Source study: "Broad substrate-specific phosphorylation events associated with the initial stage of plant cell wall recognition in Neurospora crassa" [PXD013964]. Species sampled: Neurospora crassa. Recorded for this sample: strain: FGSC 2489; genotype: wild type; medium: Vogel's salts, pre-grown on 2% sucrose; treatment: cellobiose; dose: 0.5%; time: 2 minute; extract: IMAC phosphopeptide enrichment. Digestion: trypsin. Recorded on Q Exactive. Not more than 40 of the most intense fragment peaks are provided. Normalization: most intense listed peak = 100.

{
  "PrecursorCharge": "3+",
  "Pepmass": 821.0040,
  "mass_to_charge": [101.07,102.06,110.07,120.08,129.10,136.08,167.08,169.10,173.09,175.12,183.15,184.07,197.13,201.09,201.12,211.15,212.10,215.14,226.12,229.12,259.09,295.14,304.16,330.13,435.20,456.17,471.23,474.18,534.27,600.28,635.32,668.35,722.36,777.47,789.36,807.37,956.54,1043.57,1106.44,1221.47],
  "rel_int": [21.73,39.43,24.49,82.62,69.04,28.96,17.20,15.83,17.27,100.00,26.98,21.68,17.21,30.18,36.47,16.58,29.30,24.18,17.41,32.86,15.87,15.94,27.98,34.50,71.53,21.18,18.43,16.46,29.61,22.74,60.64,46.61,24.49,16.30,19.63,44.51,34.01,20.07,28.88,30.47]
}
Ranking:
1. AGTEDIAEEILDDS(ph)DGDTVMER [0.90]
Chemical formula: C95H154N25O47PS
Monoisotopic mass: 2459.9887 Da
Mass error: +0.6 ppm
Explained intensity: 45%
Protein's organism: Neurospora crassa
Precursor neutral mass: 2459.990 Da
Identified fragments: 175.12 y1, 304.16 y2, 435.20 y3, 534.27 y4, 635.32 y5, 807.37 y7, 474.18 b5, 789.36 y7-H2O, 1106.44 y10-H3PO4, 1221.47 y11-H3PO4, 212.10 b3-H2O, 456.17 b5-H2O, 101.07 a2, 330.13 int AEE, 102.06 imm E